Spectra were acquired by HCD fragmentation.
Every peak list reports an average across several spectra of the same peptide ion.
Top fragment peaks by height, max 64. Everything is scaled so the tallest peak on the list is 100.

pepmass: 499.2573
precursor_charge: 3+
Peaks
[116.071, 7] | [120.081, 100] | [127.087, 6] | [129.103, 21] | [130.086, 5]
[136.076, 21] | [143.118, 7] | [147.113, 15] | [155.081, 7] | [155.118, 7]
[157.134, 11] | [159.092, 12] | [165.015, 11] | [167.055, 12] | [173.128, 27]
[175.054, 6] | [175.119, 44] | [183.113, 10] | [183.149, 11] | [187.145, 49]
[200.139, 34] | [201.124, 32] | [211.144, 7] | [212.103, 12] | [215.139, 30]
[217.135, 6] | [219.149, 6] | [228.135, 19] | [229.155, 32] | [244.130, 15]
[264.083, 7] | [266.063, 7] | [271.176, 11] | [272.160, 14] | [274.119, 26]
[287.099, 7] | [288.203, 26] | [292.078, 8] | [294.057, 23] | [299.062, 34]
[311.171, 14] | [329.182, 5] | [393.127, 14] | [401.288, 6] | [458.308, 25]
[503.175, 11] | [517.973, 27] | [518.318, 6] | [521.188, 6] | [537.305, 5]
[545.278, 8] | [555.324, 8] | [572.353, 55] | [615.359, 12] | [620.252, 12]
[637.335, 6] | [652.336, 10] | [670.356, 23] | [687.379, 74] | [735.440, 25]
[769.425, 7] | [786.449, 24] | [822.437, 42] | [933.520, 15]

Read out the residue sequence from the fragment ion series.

Precursor at m/z 499.2573 and 3+, hence neutral mass 1494.750 Da.

y series | from C-terminus | start H2O + H+ (19.018):
y1 175.119: +156.101 = R
y2 288.203: +113.084 = L/I
y3 401.288: +113.085 = L/I
y4 458.308: +57.020 = G
y5 572.353: +114.045 = N
y6 687.379: +115.026 = D
y7 786.449: +99.070 = V
y8 933.520: +147.071 = F
Last y -> MH+ (whole peptide): 562.24 = a gap (residues unknown)

Reading the b ions from the N-terminus, with a proton (1.007) as the start:
b2 228.135: +227.128 = perhaps A + R, or L/I + N, or Q + V (order unknown)
b3 329.182: +101.047 = T

The complement of y 933.520 lies 234.06 from b 329.182: perhaps C + M, or M(+15.99) + S (order unknown)

These steps get as far as (227.128 Da)T(234.06 Da)FVDNGLLR, leaving the gaps open. L stands for leucine or isoleucine, which have the same mass.

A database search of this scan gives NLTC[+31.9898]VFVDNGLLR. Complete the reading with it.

- NL: calculated 227.127, observed 227.128
- C[+31.9898]V: calculated 234.067, observed 234.06
Peptide mass: 1494.750 Da (calculated).

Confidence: 99%
Fragment annotation: imm(F) at 120.081; y(1) at 175.119; internal LT-CO at 187.145; a(2) at 200.139; internal LT at 215.139; b(2) at 228.135; y(2)-NH3 at 271.176; internal DNG at 287.099; y(2) at 288.203; b(3)-H2O at 311.171; b(3) at 329.182; y(3) at 401.288; y(4) at 458.308; y(5)-NH3 at 555.324; y(5) at 572.353; y(6)-NH3 at 670.356; y(6) at 687.379; y(7)-NH3 at 769.425; y(7) at 786.449; y(8) at 933.520